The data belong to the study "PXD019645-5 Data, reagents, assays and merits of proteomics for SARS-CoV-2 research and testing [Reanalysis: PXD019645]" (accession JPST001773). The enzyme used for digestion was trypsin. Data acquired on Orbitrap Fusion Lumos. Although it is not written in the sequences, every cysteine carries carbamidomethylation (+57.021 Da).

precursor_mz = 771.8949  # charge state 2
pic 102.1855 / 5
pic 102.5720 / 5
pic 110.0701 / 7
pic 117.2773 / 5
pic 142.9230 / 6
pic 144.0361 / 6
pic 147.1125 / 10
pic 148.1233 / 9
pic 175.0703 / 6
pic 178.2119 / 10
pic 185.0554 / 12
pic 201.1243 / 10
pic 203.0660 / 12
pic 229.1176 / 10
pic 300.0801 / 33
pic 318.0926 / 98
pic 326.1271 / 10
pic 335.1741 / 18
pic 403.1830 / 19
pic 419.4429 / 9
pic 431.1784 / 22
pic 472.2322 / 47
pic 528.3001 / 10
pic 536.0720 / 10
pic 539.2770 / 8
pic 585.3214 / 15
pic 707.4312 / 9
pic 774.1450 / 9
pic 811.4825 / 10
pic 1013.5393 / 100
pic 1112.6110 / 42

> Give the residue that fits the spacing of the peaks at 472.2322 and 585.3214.
The two peaks differ by 113.0892; this matches leucine or isoleucine (L/I), residue mass 113.0841.

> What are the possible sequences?
DSDLVSDILIHGMK
Probability: 0.99

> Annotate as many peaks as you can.
1013.5393 y9, 318.0926 b3, 472.2322 y4, 1112.6110 y10, 300.0801 b3-H2O, 431.1784 b4, 403.1830 a4, 335.1741 y3, 585.3214 y5, 185.0554 b2-H2O, 203.0660 b2, 201.1243 DL-CO internal, 229.1176 DL internal, 811.4825 y7, 147.1125 y1, 326.1271 HGM internal, 110.0701 Imm-H, 175.0703 a2

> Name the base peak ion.
m/z 1013.5393 is due to y9, that is, the last 9 residues (SDILIHGMK), charge 1+.

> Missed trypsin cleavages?
None.